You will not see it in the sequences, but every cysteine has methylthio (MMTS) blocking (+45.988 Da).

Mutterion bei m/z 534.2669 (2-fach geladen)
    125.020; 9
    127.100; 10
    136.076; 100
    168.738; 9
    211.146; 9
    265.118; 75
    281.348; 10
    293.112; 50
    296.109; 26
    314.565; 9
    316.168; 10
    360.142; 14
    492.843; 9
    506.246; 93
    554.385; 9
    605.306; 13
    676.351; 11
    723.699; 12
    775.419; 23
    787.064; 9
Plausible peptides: {"YEVAVPLCK": "firm"}
Modifications: only the fixed ones
Monoisotopic mass: 1066.5191 Da
Precursor mass error: +0.1 ppm
Matched intensity: 77%
Backbone bonds with an ion: 4 of 8
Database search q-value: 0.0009
Neutral mass: 1066.519 Da
Marked peaks: 136.076 [Y immonium], 265.118 [a2], 293.112 [b2], 296.109 [y2], 360.142 [int PLC], 506.246 [y4], 676.351 [y6], 775.419 [y7]

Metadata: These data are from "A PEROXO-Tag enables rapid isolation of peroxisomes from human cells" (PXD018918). The material is from Homo sapiens. Experimental condition: strain: HEK293T; material: whole-cell lysate; extract: none (whole-cell digest); pool: Control-PEROXO and HA-PEROXO cells combined, high pH fractionated. Proteins were digested with trypsin. Spectra were acquired on Q Exactive HF-X.